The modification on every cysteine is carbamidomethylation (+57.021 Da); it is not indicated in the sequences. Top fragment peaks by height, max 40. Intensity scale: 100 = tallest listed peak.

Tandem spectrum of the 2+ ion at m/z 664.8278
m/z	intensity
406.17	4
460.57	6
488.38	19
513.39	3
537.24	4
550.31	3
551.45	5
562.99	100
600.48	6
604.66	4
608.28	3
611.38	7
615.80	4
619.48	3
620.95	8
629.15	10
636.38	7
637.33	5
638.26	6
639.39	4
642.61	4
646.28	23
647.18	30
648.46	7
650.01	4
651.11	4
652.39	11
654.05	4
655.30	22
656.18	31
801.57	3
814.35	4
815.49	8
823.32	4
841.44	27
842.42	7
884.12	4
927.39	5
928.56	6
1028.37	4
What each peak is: -
Matches: no peptide assigned

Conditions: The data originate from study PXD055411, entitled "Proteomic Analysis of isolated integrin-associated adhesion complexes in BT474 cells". Source organism: Homo sapiens. Sample details: strain: BT474; material: isolated integrin-associated adhesion complexes. The data come from LTQ FT. Fragment m/z values are accurate only to about 0.5.